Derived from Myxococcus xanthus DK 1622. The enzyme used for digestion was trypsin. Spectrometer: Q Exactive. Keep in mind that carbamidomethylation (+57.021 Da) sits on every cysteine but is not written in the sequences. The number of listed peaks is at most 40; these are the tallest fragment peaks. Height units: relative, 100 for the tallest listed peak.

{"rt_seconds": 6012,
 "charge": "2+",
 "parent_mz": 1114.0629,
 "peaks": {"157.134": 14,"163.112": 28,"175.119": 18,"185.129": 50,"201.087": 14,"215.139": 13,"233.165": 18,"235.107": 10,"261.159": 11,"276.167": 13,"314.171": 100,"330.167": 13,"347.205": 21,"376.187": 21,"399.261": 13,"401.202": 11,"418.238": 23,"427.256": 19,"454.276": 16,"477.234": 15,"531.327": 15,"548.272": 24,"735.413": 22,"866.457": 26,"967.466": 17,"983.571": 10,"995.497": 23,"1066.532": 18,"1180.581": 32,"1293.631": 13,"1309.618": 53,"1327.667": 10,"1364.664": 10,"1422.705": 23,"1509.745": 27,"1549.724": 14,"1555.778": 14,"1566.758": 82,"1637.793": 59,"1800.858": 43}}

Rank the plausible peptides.
1. IAEIYAGSLENAEMGFLAATR: almost certain

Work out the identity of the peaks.
175.119 -> y1; 276.167 -> y2; 347.205 -> y3; 418.238 -> y4; 531.327 -> y5; 735.413 -> y7; 866.457 -> y8; 995.497 -> y9; 1066.532 -> y10; 1180.581 -> y11; 1309.618 -> y12; 1422.705 -> y13; 1509.745 -> y14; 1566.758 -> y15; 1637.793 -> y16; 1800.858 -> y17; 185.129 -> b2; 314.171 -> b3; 427.256 -> b4; 1549.724 -> b15; 157.134 -> a2; 399.261 -> a4; 201.087 -> int AE; 235.107 -> int YA; 330.167 -> int SLE; 477.234 -> int AEIY
Another precursor seems to contribute: IFDFGPAGSDHEGPNMILDDGGDATLLMHLGK, charge 3, m/z 1114.19; its peaks: 261.159 -> b2; 376.187 -> b3; 454.276 -> y4; 983.571 -> y9; 1327.667 -> y13; 1555.778 -> y15